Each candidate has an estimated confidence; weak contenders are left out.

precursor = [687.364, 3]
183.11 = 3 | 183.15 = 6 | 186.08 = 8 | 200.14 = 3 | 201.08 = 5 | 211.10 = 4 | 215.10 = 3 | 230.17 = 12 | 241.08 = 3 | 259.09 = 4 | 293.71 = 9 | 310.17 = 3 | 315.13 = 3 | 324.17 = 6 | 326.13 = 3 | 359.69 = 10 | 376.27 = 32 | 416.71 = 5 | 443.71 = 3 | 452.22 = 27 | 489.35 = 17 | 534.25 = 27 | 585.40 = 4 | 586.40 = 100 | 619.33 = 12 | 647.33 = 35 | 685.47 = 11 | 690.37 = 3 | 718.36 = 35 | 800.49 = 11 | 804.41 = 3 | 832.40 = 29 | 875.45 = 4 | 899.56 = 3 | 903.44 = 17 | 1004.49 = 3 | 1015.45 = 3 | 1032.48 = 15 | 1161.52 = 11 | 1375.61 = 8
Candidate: [TMT6plex]-GSC[Carbamidomethyl]IANAEEVDVPIK[TMT6plex]
Probability correct: 99%
Monoisotopic mass: 2059.1025 Da | Bonds covered: 12 of 14 | From protein: Ephrin type-B receptor 2 (Ephb2, P54763) | Location: 224-238
Fragment matches: 586.40 is y3 | 718.36 is b5 | 647.33 is b4 | 376.27 is y1 | 832.40 is b6 | 534.25 is b3 | 903.44 is b7 | 489.35 is y2 | 1032.48 is b8 | 230.17 is whole tag | 619.33 is a4 | 1161.52 is b9 | 800.49 is y5 | 685.47 is y4 | 293.71 is y3^2+ | 1375.61 is b11 | 186.08 is AN internal | 201.08 is AE internal | 259.09 is EE internal | 875.45 is a7 | 804.41 is a6 | 1015.45 is b8-17 | 690.37 is a5 | 215.10 is VD internal | 1004.49 is a8 | 899.56 is y6 | 315.13 is NAE internal | 241.08 is EE-18 internal

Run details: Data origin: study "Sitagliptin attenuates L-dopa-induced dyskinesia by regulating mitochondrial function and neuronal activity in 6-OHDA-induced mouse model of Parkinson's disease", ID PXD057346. Taxonomy: Mus musculus. Sample details: run type: fraction series; material: striatum; mixed conditions: vehicle + L-dopa and sitagliptin + L-dopa; fraction: fraction 09. The digestion used trypsin. MS/MS on Orbitrap Exploris 240, fragmentation by HCD.